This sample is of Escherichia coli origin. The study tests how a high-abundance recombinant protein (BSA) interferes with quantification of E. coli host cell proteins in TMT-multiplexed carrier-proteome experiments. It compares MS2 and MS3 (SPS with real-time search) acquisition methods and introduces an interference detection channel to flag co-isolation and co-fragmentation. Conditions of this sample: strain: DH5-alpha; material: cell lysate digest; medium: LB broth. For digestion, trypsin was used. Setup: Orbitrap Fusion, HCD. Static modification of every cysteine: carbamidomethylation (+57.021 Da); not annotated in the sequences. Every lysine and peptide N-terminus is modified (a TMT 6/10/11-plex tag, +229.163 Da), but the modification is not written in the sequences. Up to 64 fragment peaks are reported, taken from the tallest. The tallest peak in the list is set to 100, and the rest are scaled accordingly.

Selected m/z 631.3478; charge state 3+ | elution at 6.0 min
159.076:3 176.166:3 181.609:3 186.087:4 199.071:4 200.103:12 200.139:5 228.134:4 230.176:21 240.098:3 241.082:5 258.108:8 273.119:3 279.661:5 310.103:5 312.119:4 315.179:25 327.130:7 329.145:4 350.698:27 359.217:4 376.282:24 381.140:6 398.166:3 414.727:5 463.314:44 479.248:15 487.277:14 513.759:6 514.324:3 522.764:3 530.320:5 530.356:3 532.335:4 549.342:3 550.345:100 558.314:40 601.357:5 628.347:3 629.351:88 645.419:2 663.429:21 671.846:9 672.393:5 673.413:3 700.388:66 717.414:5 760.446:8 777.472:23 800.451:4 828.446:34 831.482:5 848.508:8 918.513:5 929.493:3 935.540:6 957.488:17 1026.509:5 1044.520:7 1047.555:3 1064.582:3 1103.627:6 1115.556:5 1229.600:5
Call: EQAAAQESANLSSK
Estimated probability: 99%
Mods: only the fixed ones
Formula: C73[13C]8H136N20[15N]2O29
Intensity explained: 77%
Taxon: Escherichia coli
Neutral mass: 1891.022 Da
Order taken from the database: none
Assigned peaks:
159.076	SA internal
186.087	AN internal
200.103	QA internal
200.139	NL-CO internal
228.134	NL internal
240.098	QE-H2O internal
258.108	QE internal
273.119	SAN internal
329.145	AQE internal
359.217	b1
376.282	y1
463.314	y2
487.277	b2
530.320	a3
532.335	y3-H2O
550.345	y3
558.314	b3
601.357	a4
629.351	b4
645.419	y4-H2O
663.429	y4
672.393	a5
700.388	b5
760.446	y5-NH3
777.472	y5
800.451	a6
828.446	b6
831.482	y6-NH3
848.508	y6
918.513	y7-NH3
929.493	a7
935.540	y7
957.488	b7
1026.509	b8-H2O
1044.520	b8
1047.555	y8-NH3
1064.582	y8
1115.556	b9
1229.600	b10